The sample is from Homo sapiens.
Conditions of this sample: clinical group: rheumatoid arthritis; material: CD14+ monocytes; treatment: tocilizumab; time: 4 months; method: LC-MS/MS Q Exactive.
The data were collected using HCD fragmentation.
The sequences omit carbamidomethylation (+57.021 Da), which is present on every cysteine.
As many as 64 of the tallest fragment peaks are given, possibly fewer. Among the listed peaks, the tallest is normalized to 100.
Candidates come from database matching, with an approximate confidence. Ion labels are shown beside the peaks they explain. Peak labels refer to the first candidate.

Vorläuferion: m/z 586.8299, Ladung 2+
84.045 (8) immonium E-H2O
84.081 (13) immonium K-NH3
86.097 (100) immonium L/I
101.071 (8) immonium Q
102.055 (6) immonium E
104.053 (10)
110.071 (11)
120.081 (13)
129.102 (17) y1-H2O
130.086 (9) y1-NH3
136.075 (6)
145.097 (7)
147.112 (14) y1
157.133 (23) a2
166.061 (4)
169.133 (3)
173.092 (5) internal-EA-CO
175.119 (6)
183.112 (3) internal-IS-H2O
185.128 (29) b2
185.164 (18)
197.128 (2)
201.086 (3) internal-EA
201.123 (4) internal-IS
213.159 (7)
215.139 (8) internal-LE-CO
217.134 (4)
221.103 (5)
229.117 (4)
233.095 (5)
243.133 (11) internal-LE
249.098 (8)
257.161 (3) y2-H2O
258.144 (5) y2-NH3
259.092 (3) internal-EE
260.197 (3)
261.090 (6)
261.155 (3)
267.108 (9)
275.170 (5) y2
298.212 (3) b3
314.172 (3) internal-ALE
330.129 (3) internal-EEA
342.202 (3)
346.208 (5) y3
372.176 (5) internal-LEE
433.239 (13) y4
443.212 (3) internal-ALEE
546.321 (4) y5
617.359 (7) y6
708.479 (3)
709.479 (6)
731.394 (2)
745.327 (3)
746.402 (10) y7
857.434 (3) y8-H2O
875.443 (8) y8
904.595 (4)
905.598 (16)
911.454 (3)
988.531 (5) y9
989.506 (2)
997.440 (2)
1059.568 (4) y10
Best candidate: LALEEAISAQK
Reliability: confident
Calculated mass: 1171.6449 Da; Share of listed intensity explained: 66%; Backbone bonds with an ion: 10 of 10; Source protein: Docking protein 2 (DOK2, O60496); Location: 236-246; Precursor neutral mass: 1171.645 Da